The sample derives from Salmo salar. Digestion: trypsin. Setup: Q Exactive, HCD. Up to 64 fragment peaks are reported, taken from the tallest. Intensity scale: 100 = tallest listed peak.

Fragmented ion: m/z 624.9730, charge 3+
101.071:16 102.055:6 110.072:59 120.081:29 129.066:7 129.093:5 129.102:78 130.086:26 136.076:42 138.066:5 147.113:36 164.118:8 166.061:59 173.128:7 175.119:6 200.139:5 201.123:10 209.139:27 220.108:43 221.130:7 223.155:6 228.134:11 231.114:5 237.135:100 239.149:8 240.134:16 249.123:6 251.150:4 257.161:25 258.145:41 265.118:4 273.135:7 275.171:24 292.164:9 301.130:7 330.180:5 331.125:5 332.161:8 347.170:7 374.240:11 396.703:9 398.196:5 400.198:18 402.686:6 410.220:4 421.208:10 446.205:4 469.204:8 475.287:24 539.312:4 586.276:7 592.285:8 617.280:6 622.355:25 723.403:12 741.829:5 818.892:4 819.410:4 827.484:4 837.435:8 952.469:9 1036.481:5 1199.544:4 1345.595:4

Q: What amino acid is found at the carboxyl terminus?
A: Lysine (K)

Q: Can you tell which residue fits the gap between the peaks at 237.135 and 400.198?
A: Gap 163.063: tyrosine (Y), residue mass 163.063.

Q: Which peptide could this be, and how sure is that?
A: VHYKEYTDNTFTVQK 99%

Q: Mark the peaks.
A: 101.071 -> imm. Q | 102.055 -> imm. E | 110.072 -> imm. H | 120.081 -> imm. F | 129.102 -> y1-18 | 130.086 -> y1-17 | 136.076 -> imm. Y | 147.113 -> y1 | 173.128 -> internal-TV-28 | 200.139 -> internal-VQ-28 | 201.123 -> internal-TV | 209.139 -> a2 | 221.130 -> internal-TF-28 | 228.134 -> internal-VQ | 231.114 -> internal-TF-18 | 237.135 -> b2 | 249.123 -> internal-TF | 257.161 -> y2-18 | 258.145 -> y2-17 | 265.118 -> internal-YT | 273.135 -> internal-HY-28 | 275.171 -> y2 | 292.164 -> internal-YK | 301.130 -> internal-HY | 331.125 -> internal-TDN | 374.240 -> y3 | 400.198 -> b3 | 410.220 -> y7-18^2 | 421.208 -> internal-YKE | 475.287 -> y4 | 617.280 -> b10-18^2 | 622.355 -> y5 | 723.403 -> y6 | 741.829 -> b12-17^2 | 818.892 -> y13^2 | 952.469 -> y8 | 1036.481 -> b8 | 1199.544 -> y10-17